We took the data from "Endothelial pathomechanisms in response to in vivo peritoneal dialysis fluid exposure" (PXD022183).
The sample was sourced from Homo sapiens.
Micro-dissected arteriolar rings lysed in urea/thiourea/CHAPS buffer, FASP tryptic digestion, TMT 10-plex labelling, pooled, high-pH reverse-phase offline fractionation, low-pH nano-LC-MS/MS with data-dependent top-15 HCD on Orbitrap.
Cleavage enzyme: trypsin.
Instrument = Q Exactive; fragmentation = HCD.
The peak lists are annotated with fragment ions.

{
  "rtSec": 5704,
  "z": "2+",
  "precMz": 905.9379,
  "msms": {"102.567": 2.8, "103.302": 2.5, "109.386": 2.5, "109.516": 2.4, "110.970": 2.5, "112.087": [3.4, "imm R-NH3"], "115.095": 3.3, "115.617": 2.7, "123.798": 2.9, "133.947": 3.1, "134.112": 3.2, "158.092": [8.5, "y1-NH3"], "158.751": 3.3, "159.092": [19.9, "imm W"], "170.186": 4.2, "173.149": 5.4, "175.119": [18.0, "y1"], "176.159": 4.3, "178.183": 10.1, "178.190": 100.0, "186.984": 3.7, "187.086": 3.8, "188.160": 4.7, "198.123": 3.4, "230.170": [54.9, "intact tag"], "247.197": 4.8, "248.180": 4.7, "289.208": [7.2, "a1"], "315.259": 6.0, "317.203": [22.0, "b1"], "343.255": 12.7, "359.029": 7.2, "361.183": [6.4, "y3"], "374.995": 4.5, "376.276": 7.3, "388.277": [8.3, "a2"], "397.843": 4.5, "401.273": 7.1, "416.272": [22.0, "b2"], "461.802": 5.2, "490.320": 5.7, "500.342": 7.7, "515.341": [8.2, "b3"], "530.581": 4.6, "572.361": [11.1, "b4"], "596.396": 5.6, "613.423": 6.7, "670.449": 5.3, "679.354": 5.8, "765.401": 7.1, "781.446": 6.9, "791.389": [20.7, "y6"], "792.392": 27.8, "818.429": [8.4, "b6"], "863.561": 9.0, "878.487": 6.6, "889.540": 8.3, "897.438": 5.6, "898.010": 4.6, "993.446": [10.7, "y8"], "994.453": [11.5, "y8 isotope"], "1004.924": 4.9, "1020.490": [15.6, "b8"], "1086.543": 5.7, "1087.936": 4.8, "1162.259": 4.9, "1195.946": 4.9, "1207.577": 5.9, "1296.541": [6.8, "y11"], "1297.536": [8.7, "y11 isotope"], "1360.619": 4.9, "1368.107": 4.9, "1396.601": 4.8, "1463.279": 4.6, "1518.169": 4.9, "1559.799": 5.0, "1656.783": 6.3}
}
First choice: [TMT6plex]-SVVGMDSDWLMGER
Match confidence: almost certain, 99%
Modifications: a TMT 6/10/11-plex tag on the N-terminus; Calculated monoisotopic mass: 1809.8592 Da; Protein's organism: Homo sapiens; Neutral mass: 1809.861 Da